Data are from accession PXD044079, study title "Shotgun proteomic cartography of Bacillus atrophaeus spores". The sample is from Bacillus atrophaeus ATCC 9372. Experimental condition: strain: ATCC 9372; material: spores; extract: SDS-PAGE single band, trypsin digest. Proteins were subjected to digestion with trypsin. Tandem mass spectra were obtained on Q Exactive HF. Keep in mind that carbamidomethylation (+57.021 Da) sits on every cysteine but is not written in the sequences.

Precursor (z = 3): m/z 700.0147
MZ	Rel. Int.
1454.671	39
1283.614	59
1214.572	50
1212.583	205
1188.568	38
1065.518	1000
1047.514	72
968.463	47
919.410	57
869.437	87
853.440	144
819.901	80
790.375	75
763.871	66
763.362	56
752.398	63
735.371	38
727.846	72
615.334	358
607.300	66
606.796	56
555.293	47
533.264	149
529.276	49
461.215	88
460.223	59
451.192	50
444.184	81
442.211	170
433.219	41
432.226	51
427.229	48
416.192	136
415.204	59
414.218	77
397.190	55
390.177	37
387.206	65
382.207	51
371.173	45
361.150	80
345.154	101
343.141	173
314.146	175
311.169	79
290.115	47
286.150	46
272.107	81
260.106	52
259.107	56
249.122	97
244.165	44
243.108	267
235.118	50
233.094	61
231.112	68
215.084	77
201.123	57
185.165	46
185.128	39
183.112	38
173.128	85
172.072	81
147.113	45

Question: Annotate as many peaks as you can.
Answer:
- 147.113: y1
- 615.334: y5
- 752.398: y6
- 853.440: y7
- 427.229: y7^2+
- 968.463: y8
- 1065.518: y9
- 533.264: y9^2+
- 1212.583: y10
- 606.796: y10^2+
- 1283.614: y11
- 1454.671: y13
- 727.846: y13^2+
- 763.362: y14^2+
- 819.901: y15^2+
- 869.437: y16^2+
- 260.106: b3
- 361.150: b4
- 460.223: b5
- 735.371: y6-17
- 1047.514: y9-18
- 343.141: b4-18
- 442.211: b5-18
- 555.293: b6-18
- 432.226: a5
- 172.072: int. GN
- 173.128: int. TV-28
- 183.112: int. TV-18
- 185.128: int. IA
- 201.123: int. TV
- 215.084: int. MT-18
- 233.094: int. MT
- 235.118: int. HP
- 243.108: int. AGN
- 272.107: int. GMT-18
- 290.115: int. GMT
- 314.146: int. AGNA
- 390.177: int. GNAF
- 451.192: int. PDTH
- 607.300: y10^2+ isotope

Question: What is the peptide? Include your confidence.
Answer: AGMTVIAGNAFPDTHPEIEK
Probability: 0.99

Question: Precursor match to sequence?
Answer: With a calculated m/z of 700.0140, the error comes to +1.0 ppm.

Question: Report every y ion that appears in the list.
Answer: y1, y5, y6, y7, y8, y9, y10, y11, y13, y14, y15 and y16.

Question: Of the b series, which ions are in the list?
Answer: b3, b4 and b5.